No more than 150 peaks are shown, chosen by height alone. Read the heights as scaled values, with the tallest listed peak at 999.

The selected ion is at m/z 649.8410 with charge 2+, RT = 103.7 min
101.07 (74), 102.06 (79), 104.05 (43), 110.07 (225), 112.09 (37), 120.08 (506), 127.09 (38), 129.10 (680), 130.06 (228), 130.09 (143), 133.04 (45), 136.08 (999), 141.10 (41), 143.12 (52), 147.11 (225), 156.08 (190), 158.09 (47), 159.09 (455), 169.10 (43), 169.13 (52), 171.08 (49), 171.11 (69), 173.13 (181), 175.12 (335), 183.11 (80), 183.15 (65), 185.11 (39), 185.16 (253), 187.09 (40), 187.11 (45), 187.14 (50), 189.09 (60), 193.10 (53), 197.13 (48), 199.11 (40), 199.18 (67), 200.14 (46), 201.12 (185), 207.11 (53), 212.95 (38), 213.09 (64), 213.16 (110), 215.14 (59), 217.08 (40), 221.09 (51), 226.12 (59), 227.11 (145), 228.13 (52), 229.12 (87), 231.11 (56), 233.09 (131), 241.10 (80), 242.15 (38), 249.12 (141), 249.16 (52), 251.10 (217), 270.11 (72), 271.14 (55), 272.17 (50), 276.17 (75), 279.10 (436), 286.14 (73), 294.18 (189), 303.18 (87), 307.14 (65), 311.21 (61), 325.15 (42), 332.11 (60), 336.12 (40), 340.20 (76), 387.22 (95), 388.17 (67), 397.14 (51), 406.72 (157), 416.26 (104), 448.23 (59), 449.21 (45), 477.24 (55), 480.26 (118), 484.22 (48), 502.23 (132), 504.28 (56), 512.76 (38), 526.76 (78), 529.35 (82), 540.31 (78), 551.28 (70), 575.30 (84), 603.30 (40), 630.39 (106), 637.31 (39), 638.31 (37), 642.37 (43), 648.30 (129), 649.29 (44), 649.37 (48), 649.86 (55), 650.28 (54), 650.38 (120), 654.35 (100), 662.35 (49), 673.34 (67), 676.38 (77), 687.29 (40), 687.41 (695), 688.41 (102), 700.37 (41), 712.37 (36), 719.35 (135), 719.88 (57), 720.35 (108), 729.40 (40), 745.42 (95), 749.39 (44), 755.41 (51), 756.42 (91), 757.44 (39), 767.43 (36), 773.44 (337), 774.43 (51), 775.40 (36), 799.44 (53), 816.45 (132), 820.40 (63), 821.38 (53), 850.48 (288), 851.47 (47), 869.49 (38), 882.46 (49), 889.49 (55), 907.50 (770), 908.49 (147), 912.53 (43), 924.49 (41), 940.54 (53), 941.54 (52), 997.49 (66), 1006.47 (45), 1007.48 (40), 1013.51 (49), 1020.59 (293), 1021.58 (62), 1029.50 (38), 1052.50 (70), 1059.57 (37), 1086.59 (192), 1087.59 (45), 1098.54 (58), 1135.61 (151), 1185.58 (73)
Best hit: YDLGYGTLLQR
Estimated probability: 99%
Precursor error: +0.6 ppm; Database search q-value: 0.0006; From protein: Plasminogen receptor (KT) (Plgrkt, Q9D3P8); Location: 95-105; Species: Mus musculus; Neutral mass: 1297.667 Da; Specificity: one end was not made by the enzyme; Residues the ladder does not order: none
Assignments: 101.07 imm(Q), 112.09 imm(R-NH3), 136.08 imm(Y), 158.09 y1-NH3, 175.12 y1, 251.10 a2, 279.10 b2, 286.14 internal-DLG, 303.18 y2, 416.26 y3, 449.21 b4, 529.35 y4, 630.39 y5, 687.41 y6, 688.41 y6 13C, 850.48 y7, 889.49 y8-H2O, 907.50 y8, 1020.59 y9, 1135.61 y10

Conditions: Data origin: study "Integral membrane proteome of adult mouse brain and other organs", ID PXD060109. Sample origin: Mus musculus. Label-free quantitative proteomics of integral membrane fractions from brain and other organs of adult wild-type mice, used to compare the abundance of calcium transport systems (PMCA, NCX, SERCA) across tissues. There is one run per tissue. The sample: genotype: wild type; material: spleen; extract: integral membrane fraction (carbonate-extracted); time: adult. Proteins were digested with trypsin.